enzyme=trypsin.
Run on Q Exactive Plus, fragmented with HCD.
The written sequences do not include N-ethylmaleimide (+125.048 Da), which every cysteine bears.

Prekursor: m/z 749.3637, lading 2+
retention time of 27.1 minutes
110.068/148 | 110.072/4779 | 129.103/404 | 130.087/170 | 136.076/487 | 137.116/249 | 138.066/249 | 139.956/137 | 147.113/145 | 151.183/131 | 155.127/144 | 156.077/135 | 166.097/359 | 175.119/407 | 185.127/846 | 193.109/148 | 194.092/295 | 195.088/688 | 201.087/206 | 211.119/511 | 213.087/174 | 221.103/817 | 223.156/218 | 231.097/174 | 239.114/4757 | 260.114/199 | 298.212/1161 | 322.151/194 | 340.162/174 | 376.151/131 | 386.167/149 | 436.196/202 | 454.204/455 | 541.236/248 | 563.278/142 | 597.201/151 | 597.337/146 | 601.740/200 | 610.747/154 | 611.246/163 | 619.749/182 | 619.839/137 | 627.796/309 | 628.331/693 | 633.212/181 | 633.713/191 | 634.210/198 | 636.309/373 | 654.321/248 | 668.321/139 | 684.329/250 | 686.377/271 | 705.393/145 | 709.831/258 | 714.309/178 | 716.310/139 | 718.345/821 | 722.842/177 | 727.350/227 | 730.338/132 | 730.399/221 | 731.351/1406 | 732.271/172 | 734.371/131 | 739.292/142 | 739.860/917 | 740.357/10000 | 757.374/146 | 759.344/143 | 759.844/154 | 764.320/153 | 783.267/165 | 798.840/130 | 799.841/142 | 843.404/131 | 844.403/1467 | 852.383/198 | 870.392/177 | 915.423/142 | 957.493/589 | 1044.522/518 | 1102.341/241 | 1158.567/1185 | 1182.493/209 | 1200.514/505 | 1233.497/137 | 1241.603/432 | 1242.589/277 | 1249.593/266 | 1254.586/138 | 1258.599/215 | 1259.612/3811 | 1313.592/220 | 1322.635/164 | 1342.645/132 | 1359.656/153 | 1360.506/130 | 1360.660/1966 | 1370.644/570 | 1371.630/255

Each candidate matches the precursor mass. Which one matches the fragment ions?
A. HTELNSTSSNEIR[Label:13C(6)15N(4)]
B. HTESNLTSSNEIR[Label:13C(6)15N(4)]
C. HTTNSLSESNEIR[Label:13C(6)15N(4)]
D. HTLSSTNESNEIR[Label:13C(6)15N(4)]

C fits best. Ion types: b and y; matched: 9 for A, 9 for B, 18 for C and 10 for D.

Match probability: 0.99
Peak labels:
185.127  y_1
298.212  y_2
628.331  y_5
757.374  y_6
844.403  y_7
957.493  y_8
1044.522  y_9
1158.567  y_10
1259.612  y_11
1360.660  y_12
239.114  b_2
340.162  b_3
454.204  b_4
541.236  b_5
654.321  b_6
870.392  b_8
1200.514  b_11
1313.592  b_12
1241.603  y_11-H2O
1242.589  y_11-NH3
1342.645  y_12-H2O
221.103  b_2-H2O
322.151  b_3-H2O
436.196  b_4-H2O
636.309  b_6-H2O
852.383  b_8-H2O
1182.493  b_11-H2O
211.119  a_2
740.357  precursor-H2O++
110.072  imm. H